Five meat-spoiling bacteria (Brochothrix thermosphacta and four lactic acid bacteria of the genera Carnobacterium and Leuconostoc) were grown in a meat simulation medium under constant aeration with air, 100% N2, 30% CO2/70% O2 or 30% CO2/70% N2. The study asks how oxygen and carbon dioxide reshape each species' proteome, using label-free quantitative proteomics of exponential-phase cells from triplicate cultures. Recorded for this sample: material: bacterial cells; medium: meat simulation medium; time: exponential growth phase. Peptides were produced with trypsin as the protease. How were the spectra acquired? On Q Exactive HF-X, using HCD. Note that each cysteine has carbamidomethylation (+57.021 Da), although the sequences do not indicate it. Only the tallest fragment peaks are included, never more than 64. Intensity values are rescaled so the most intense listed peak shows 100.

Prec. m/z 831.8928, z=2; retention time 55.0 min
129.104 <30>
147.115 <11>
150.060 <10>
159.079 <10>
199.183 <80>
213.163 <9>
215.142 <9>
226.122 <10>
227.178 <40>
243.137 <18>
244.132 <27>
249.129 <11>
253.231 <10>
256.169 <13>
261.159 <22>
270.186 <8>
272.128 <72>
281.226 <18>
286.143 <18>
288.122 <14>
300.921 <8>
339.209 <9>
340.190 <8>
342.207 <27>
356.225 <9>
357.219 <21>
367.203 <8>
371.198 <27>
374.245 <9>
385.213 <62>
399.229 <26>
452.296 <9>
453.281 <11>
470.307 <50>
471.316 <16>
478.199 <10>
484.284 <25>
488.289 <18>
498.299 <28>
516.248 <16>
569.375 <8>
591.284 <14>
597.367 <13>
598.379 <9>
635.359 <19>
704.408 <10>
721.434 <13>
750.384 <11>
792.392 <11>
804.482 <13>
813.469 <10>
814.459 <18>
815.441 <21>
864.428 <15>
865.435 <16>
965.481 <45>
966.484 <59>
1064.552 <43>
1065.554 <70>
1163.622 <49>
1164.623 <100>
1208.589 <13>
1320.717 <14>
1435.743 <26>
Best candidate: no peptide assigned
Measured neutral mass: 1661.771 Da